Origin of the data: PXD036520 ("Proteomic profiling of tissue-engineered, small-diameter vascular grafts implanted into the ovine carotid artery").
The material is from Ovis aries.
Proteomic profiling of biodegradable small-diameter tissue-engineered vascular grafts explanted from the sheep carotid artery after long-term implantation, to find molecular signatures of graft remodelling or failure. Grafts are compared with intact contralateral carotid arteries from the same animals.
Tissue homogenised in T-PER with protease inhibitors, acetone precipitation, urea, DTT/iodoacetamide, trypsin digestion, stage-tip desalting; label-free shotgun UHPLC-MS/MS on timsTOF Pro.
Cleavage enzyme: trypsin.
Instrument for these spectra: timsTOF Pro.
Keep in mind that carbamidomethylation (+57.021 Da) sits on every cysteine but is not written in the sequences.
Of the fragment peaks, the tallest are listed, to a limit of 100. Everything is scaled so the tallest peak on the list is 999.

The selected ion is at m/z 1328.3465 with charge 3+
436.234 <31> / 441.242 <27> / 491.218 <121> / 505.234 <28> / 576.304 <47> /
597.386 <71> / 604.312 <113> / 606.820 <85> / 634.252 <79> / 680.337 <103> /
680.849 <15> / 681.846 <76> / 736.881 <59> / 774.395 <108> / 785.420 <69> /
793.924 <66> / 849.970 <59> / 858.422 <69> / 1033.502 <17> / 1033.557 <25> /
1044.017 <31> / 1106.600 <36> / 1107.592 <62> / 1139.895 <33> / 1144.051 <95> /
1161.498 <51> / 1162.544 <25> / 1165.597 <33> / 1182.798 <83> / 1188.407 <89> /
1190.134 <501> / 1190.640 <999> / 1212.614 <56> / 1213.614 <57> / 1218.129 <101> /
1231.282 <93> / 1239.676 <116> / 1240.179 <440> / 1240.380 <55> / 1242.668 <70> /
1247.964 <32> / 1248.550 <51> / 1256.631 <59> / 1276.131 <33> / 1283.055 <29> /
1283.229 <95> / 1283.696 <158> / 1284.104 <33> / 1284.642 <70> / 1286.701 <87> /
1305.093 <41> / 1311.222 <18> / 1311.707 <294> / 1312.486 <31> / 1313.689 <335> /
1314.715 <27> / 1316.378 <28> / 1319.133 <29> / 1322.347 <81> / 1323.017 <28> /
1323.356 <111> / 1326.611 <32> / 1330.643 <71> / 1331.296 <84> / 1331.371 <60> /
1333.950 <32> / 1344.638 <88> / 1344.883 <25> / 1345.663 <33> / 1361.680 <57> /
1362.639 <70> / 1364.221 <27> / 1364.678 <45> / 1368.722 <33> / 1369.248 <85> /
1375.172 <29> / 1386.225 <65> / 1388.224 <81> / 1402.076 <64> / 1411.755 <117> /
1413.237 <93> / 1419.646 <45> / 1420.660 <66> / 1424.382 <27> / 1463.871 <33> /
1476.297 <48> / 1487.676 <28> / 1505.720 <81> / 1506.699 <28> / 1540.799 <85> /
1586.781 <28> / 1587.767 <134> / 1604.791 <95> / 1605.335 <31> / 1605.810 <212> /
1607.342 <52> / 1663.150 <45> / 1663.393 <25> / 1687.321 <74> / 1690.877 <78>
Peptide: FEDVLGLEEESLGSVPAPACALLLLFPLTAQHENFR
Chance of being right: 0.90
Next best: nothing close
Modifications: only the fixed ones
Calculated monoisotopic mass: 3982.0186 Da
Precursor mass error: -0.2 ppm
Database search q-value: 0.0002
Stretches of unproven order: F1-V4, L5-L7, G13-S14, P16-L22, P27-E33, N34-R36
Assigned peaks: {"y_3": 436.234, "b_4": 491.218, "y_10^2": 606.820, "y_11^2": 680.337, "y_12^2": 736.881, "b_7": 774.395, "y_14^2": 849.970, "y_21^2": 1190.134, "y_21^2 iso1": 1190.640, "y_10": 1212.614, "y_10 iso1": 1213.614, "y_22^2": 1239.676, "b_11": 1248.550, "y_24^2": 1311.707, "precursor-18^3": 1322.347, "y_26^2": 1411.755, "y_27^2": 1476.297, "b_14-18": 1487.676, "b_14": 1505.720, "y_28^2": 1540.799, "b_15-18": 1586.781, "b_15": 1604.791, "y_29^2": 1605.335}